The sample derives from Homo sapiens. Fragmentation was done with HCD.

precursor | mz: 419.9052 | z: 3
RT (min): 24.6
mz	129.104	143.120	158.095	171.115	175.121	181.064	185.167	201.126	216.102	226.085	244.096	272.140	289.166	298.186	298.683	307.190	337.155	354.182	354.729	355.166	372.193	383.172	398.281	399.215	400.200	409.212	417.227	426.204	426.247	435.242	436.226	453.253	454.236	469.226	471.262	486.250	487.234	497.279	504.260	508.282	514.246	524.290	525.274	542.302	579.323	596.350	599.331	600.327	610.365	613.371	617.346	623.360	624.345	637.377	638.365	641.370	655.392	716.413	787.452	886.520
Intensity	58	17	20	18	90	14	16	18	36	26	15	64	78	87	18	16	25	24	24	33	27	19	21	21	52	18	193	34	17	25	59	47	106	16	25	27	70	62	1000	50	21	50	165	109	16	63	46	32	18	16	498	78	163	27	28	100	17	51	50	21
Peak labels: 175.121 y(1) +R | 289.166 y(2) +N | 417.227 y(3) +Q | 504.260 y(4) +S | 617.346 y(5) +L | 716.413 y(6) +V | 787.452 y(7) +A | 886.520 y(8) +V | 244.096 b(2) +QD | 372.193 b(3) +K | 471.262 b(4) +V | 542.302 b(5) +A | 641.370 b(6) +V | 158.095 y(1)-NH3 | 272.140 y(2)-NH3 | 399.215 y(3)-H2O | 400.200 y(3)-NH3 | 486.250 y(4)-H2O | 487.234 y(4)-NH3 | 599.331 y(5)-H2O | 226.085 b(2)-H2O | 354.182 b(3)-H2O | 355.166 b(3)-NH3 | 453.253 b(4)-H2O | 454.236 b(4)-NH3 | 524.290 b(5)-H2O | 525.274 b(5)-NH3 | 623.360 b(6)-H2O | 624.345 b(6)-NH3 | 216.102 a(2) | 613.371 a(6) | 143.120 int. VA-CO | 171.115 int. VA | 201.126 int. LS | 398.281 int. KVAV
Proposed sequence: QDKVAVLSQNR
Match confidence: 0.99
Modified residues: none | Molecular formula: C52H92N18O18 | Calculated monoisotopic mass: 1256.6837 Da | Precursor mass error: +8.0 ppm | Explained intensity: 81% | Source protein: Acetyl-CoA acetyltransferase, cytosolic (ACAT2, Q9BWD1) | Stretches of unproven order: Q1-D2